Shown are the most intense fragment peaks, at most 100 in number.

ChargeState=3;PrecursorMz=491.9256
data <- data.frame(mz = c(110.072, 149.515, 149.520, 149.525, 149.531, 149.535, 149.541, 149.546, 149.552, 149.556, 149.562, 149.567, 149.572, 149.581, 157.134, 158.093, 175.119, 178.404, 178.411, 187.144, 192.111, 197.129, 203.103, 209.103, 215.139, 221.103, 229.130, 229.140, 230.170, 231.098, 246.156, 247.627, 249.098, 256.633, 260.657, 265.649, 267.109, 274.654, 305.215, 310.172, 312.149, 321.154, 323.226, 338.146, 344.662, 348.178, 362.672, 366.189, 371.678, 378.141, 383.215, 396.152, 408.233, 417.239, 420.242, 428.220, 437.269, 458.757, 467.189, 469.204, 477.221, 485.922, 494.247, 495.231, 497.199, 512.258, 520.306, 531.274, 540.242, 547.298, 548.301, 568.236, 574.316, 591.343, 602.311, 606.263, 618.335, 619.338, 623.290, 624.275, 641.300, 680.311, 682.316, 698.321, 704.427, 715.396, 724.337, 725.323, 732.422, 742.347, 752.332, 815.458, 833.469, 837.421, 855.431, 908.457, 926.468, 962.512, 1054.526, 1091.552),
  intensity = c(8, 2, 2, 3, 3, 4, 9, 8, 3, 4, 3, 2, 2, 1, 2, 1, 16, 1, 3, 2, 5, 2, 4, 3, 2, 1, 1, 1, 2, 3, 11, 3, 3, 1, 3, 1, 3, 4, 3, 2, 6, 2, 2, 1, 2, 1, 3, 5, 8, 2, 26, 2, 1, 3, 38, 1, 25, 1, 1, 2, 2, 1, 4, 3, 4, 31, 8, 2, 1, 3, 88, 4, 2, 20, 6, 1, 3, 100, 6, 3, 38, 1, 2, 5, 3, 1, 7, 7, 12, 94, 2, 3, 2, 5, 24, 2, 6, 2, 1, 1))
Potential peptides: {"(+304.21)-DQALTEEHAR": "99%"}
Precursor mass error: +0.4 ppm
Cleavages seen: 9 of 9
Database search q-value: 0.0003
Organism: Homo sapiens
Precursor neutral mass: 1472.755 Da
Order not fixed by the main ion series: none
Assignments:
| m/z | ion |
|---|---|
| 175.119 | y1 |
| 246.156 | y2 |
| 383.215 | y3 |
| 192.111 | y3++ |
| 512.258 | y4 |
| 256.633 | y4++ |
| 641.300 | y5 |
| 321.154 | y5++ |
| 742.347 | y6 |
| 371.678 | y6++ |
| 855.431 | y7 |
| 428.220 | y7++ |
| 926.468 | y8 |
| 1054.526 | y9 |
| 420.242 | b1 |
| 548.301 | b2 |
| 619.338 | b3 |
| 732.422 | b4 |
| 833.469 | b5 |
| 962.512 | b6 |
| 1091.552 | b7 |
| 158.093 | y1-NH3 |
| 229.130 | y2-NH3 |
| 366.189 | y3-NH3 |
| 494.247 | y4-H2O |
| 495.231 | y4-NH3 |
| 247.627 | y4-H2O++ |
| 623.290 | y5-H2O |
| 624.275 | y5-NH3 |
| 312.149 | y5-H2O++ |
| 724.337 | y6-H2O |
| 725.323 | y6-NH3 |
| 362.672 | y6-H2O++ |
| 837.421 | y7-H2O |
| 908.457 | y8-H2O |
| 531.274 | b2-NH3 |
| 602.311 | b3-NH3 |
| 715.396 | b4-NH3 |
| 815.458 | b5-H2O |
| 520.306 | a2 |
| 591.343 | a3 |
| 704.427 | a4 |
| 485.922 | precursor-H2O+++ |
| 187.144 | internal-LT-CO |
| 197.129 | internal-LT-H2O |
| 203.103 | internal-TE-CO |
| 209.103 | internal-HA |
| 215.139 | internal-LT |
| 231.098 | internal-TE |
| 249.098 | internal-EH-H2O |
| 267.109 | internal-EH |
| 338.146 | internal-EHA |
| 378.141 | internal-EEH-H2O |
| 396.152 | internal-EEH |
| 467.189 | internal-EEHA |
| 497.199 | internal-TEEH |
| 110.072 | immonium H |
| 305.215 | tag ion |

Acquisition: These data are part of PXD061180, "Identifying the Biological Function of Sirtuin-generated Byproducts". Source organism: Homo sapiens. Recorded for this sample: strain: HCT116; material: cell lysate; extract: soluble fraction after 48-58 °C heat gradient; multiplexed treatments: water control, O-acetyl-ADP-ribose, ADP-ribose, nicotinamide, NAD, AMP (1 mM each). Proteins were digested with trypsin. Acquisition details: instrument Orbitrap Fusion Lumos, fragmentation HCD.